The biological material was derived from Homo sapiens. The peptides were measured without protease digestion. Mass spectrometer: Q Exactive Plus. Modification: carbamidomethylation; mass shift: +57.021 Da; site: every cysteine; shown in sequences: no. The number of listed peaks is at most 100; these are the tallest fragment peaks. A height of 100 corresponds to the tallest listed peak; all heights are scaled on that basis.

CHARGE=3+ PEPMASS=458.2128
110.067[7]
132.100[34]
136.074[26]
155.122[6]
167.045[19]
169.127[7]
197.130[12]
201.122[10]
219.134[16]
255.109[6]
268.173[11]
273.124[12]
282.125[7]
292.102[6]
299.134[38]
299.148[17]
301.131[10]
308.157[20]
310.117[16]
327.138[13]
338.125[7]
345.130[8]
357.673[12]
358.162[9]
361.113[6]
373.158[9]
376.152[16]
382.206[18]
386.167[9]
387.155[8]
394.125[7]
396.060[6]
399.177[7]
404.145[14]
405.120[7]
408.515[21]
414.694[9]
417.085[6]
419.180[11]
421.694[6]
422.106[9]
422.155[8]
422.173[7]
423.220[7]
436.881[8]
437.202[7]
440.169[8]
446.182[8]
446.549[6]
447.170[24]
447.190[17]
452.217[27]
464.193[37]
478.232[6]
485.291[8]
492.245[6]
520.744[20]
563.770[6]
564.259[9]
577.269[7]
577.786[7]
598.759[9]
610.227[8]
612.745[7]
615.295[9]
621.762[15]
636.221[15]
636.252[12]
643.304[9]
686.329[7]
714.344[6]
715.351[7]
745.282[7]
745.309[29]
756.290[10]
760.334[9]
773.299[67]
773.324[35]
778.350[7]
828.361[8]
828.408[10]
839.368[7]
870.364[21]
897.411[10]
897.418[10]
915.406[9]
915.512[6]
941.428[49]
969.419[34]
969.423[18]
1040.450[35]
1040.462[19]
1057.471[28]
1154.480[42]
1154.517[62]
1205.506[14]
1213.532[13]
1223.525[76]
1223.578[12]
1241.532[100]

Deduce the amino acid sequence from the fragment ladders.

A precursor at m/z 458.2128 with charge 3+ means a neutral mass of 1371.617 Da.

b series, read from the N-terminus, beginning at a proton (1.007):
b2 327.138: +326.131 = possibly Y + Y
b3 464.193: +137.055 = H
b5 636.252: +172.059 = a gap that fits D + G (order open)
b6 773.299: +137.047 = H
b7 870.364: +97.065 = P
b8 969.423: +99.059 = V
b9 1040.462: +71.039 = A
b10 1154.517: +114.055 = N
b11 1241.532: +87.015 = S
Taking water and the last b ion from MH+ leaves 113.08 = L/I

These singly charged ions give only part of the sequence: <326.131>H<172.059>HPVANSL. L stands for leucine or isoleucine, which have the same mass.

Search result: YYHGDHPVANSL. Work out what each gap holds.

326.131: YY, 326.127 by calculation
172.059: GD, 172.048 by calculation
The whole peptide comes to 1371.621 Da, against 1371.617 measured.

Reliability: confident, 99%
Labelled peaks: 132.100 -> y1 | 219.134 -> y2 | 327.138 -> b2 | 464.193 -> b3 | 636.252 -> b5 | 773.299 -> b6 | 387.155 -> b6(2+) | 870.364 -> b7 | 969.423 -> b8 | 1040.462 -> b9 | 1154.517 -> b10 | 1241.532 -> b11 | 201.122 -> y2-H2O | 446.182 -> b3-H2O | 1223.525 -> b11-H2O | 612.745 -> b11-NH3(2+) | 299.134 -> a2 | 745.309 -> a6 | 941.428 -> a8 | 452.217 -> prec-H2O(3+) | 310.117 -> int(HGD) | 382.206 -> int(PVAN) | 136.074 -> immonium Y